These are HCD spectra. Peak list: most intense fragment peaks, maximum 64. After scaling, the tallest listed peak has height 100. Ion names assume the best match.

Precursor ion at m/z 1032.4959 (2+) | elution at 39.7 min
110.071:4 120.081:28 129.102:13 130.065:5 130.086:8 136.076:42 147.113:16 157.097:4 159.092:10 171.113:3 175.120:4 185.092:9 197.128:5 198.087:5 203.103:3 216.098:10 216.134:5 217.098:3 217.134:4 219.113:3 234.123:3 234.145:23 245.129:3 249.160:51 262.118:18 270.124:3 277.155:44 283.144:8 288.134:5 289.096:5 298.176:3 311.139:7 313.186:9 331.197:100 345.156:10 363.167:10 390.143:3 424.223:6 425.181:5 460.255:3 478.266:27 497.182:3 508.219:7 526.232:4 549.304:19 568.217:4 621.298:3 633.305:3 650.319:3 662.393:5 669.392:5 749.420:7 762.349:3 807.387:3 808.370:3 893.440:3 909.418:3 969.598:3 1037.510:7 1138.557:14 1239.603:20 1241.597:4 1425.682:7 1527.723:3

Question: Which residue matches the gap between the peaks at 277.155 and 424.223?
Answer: A difference of 147.068 is observed; it matches phenylalanine (F), residue mass 147.068.

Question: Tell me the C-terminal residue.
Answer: Lysine, i.e. K.

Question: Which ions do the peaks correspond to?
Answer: y1 +K = 147.113, y2 +S = 234.145, y3 +P = 331.197, y4 +F = 478.266, y5 +A = 549.304, y6 +I = 662.393, y7 +S = 749.420, y9 +C[Carbamidomethyl]Q = 1037.510, y10 +T = 1138.557, y11 +T = 1239.603, y12 +W = 1425.682, b2 +IY = 277.155, b3 +F = 424.223, y1-H2O = 129.102, y1-NH3 = 130.086, y2-H2O = 216.134, y3-H2O = 313.186, y4-H2O = 460.255, b5-H2O = 621.298, b6-H2O = 807.387, b6-NH3 = 808.370, b7-NH3 = 909.418, a2 = 249.160, int. PS-CO = 157.097, int. PS = 185.092, int. NT-H2O = 198.087, int. TT = 203.103, int. NT = 216.098, int. FP-CO = 217.134, int. AF = 219.113, int. FN-CO = 234.123, int. FP = 245.129, int. FN = 262.118, int. TW-H2O = 270.124, int. YF-CO = 283.144, int. TW = 288.134, int. C[Carbamidomethyl]Q = 289.096, int. YF = 311.139, int. FNT-H2O = 345.156, int. FNT = 363.167, int. TC[Carbamidomethyl]Q = 390.143, int. YFN = 425.181, int. YFNT = 526.232, immonium F = 120.081, immonium Y = 136.076, immonium W = 159.092

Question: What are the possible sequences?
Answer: IYFNTWTTC[Carbamidomethyl]QSIAFPSK
How sure: 99%
Alternative assignments: none found

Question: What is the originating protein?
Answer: Myelin proteolipid protein (PLP1, P60201), residues 176 to 192.

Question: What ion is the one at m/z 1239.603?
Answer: The ion at m/z 1239.603 is y11, corresponding to the last 11 residues (TTCQSIAFPSK), charge 1+.